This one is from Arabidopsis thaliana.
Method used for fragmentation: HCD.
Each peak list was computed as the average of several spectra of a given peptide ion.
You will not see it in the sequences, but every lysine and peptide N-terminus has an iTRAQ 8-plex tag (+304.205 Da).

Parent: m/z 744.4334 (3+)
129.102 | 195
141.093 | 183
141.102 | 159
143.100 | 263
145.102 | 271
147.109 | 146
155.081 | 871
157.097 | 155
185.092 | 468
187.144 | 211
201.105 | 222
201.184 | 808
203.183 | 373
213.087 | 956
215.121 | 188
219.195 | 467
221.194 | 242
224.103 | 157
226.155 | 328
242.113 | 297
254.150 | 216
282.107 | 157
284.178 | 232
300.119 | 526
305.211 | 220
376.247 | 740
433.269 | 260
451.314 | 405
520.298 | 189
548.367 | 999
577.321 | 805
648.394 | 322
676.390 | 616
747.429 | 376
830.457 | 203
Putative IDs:
  AGSGVATLGLPDSPGVPK: 0.90
Theoretical neutral mass: 2230.2783 Da; Explained intensity: 49%
Annotated peaks: y2 (548.367); b4 (577.321); b1 (376.247); b5 (676.390); int(PDS) (300.119); y1 (451.314); b6 (747.429); a5 (648.394); int(SPG) (242.113); b2 (433.269); intact tag (305.211); int(PGV) (254.150); b7-H2O (830.457); b3 (520.298); int(SPG-H2O) (224.103); int(PDS-H2O) (282.107)